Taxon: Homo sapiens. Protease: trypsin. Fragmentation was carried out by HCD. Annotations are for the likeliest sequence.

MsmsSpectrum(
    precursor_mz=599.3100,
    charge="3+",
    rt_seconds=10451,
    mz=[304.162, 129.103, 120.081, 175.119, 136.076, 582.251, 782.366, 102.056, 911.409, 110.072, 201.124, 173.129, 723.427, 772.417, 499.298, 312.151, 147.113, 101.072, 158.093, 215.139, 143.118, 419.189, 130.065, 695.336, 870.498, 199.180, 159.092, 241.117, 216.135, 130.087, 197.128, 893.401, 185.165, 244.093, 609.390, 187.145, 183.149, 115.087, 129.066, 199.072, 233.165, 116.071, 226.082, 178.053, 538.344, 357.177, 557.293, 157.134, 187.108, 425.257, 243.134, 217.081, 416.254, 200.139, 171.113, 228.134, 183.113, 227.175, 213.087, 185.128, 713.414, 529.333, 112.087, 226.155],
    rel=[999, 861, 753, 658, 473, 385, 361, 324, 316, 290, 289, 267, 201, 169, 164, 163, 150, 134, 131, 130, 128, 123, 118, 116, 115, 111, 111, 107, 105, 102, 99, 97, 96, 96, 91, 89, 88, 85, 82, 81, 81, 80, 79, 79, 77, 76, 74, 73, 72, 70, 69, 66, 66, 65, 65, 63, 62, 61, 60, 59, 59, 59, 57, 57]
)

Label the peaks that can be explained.
175.119	y1+ +R
304.162	y2+ +E
419.189	y3+ +D
582.251	y4+ +Y
695.336	y5+ +I
782.366	y6+ +S
911.409	y7+ +E
216.135	b2+ +SK
416.254	b4+ +SL
529.333	b5+ +L
772.417	b7+ +NE
158.093	y1-NH3+
893.401	y7-H2O+
357.177	internal-LNE
102.056	Imm-E
112.087	Imm-R-NH3
136.076	Imm-Y

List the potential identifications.
1) SKSLLNEIESIYDER (99%)

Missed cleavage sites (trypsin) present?
Total missed: 1 (after K2).